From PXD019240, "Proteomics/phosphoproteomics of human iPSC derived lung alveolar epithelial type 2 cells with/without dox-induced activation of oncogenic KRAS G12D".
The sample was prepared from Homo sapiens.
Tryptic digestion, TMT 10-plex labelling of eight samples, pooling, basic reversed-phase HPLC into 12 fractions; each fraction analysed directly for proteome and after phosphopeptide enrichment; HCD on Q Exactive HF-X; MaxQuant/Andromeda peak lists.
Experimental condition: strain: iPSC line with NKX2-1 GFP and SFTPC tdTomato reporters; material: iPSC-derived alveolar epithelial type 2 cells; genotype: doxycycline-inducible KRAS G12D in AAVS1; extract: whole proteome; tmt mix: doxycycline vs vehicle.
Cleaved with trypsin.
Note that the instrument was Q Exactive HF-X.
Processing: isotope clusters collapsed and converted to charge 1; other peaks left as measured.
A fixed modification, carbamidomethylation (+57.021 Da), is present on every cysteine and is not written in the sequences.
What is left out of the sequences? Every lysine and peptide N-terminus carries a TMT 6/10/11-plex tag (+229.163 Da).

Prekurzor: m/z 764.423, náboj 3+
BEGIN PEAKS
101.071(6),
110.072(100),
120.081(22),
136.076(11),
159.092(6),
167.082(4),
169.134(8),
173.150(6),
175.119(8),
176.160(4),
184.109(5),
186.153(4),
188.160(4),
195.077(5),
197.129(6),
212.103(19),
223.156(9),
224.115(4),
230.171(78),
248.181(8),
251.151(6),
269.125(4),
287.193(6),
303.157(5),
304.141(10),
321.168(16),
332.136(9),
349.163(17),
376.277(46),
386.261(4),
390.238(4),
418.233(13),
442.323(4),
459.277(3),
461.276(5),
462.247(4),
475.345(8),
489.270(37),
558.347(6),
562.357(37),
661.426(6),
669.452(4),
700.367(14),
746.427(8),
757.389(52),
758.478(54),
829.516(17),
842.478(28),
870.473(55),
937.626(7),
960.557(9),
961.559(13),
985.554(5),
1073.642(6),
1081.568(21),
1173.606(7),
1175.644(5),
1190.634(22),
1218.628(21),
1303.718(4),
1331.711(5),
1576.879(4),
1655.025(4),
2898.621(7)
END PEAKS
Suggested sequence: GMAPNGLPNHIMAPVWK
ID confidence: 99%
Theoretical neutral mass: 2290.2484 Da | Matched intensity: 77% | Species: Homo sapiens
Peak assignments:
110.072 → immonium H
159.092 → immonium W
169.134 → PV-CO internal
184.109 → PN-CO internal
197.129 → PV internal
212.103 → PN internal
223.156 → HI-CO internal
230.171 → whole tag
251.151 → HI internal
269.125 → PNG internal
287.193 → b1
349.163 → PNH internal
376.277 → y1
390.238 → a2
418.233 → b2
461.276 → a3
462.247 → LPNH internal
489.270 → b3
562.357 → y2
661.426 → y3
700.367 → b5
757.389 → b6
758.478 → y4
829.516 → y5
842.478 → a7
870.473 → b7
960.557 → y6
1073.642 → y7
1081.568 → b9
1190.634 → a10
1218.628 → b10
1303.718 → a11
1331.711 → b11